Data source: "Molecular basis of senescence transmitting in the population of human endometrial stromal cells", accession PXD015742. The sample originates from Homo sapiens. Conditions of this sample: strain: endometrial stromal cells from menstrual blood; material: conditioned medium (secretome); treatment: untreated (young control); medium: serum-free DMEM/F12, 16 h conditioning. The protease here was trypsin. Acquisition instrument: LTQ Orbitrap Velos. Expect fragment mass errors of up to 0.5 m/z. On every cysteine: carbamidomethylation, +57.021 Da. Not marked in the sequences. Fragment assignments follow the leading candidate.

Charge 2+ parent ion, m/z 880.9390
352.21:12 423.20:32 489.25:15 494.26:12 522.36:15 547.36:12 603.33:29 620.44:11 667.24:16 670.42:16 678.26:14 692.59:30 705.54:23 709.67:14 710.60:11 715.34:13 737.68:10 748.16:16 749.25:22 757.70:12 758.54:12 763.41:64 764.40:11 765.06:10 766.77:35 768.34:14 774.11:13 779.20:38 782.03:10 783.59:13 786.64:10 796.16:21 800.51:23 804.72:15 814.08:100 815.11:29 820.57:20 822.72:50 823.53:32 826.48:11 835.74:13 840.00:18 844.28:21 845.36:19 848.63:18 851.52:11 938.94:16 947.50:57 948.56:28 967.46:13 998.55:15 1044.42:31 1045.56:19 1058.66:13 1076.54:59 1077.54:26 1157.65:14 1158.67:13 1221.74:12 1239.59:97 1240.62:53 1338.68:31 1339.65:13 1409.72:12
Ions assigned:
* 489.25 = y4+
* 603.33 = y6+
* 763.41 = y7+
* 947.50 = y9+
* 1076.54 = y10+
* 1239.59 = y11+
* 620.44 = y11++
* 1338.68 = y12+
* 1409.72 = y13+
* 705.54 = y13++
* 779.20 = y14++
* 352.21 = b3+
* 423.20 = b4+
* 522.36 = b5+
* 998.55 = b9+
* 667.24 = b6-H2O+
* 494.26 = a5+
* 764.40 = y7+ isotope
* 948.56 = y9+ isotope
* 1077.54 = y10+ isotope
* 1240.62 = y11+ isotope
* 1339.65 = y12+ isotope
Assignment: GFFAVYEAICGGDVKK
ID confidence: confident, 99%
Other contenders: nothing close
Modified residues: only the fixed ones | Monoisotopic mass: 1759.8603 Da | Mass error: +1.8 ppm | Share of listed intensity explained: 45% | Bond coverage: 9 of 15 | Protein's organism: Homo sapiens